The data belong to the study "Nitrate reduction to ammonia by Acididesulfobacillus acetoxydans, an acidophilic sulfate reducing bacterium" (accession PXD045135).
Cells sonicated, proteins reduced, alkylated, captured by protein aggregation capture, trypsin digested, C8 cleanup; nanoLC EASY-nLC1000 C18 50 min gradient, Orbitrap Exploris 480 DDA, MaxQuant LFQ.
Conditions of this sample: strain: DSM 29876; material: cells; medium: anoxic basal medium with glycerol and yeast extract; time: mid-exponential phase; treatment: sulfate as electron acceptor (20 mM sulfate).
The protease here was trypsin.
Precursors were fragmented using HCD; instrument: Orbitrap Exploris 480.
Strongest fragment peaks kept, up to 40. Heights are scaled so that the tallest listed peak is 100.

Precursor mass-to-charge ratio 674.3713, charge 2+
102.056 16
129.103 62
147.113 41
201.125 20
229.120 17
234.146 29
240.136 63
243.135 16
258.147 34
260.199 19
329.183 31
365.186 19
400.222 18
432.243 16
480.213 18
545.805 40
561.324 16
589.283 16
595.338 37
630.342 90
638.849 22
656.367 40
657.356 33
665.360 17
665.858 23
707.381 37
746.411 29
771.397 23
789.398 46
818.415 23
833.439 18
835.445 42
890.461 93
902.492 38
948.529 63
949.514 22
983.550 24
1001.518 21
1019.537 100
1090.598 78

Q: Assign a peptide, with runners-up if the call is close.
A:
* ASVAALQKVDMSK | confident

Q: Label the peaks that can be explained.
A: y1 = 147.113, y2 = 234.146, y3 = 365.186, y4 = 480.213, y6 = 707.381, y7 = 835.445, y8 = 948.529, y9 = 1019.537, y10 = 1090.598, y10++ = 545.805, y11++ = 595.338, y12++ = 638.849, b3 = 258.147, b4 = 329.183, b5 = 400.222, b10 = 983.550, y1-H2O = 129.103, y7-NH3 = 818.415, y12-NH3++ = 630.342, b3-H2O = 240.136, precursor-H2O++ = 665.360, precursor-NH3++ = 665.858
Looks chimeric with: VTKEETTIVEGSGQTAEIK [z=3] - b2 = 201.125, y2 = 260.199, y5 = 561.324, y7 = 746.411, b7 = 789.398, y8 = 833.439, y9 = 890.461, b8 = 902.492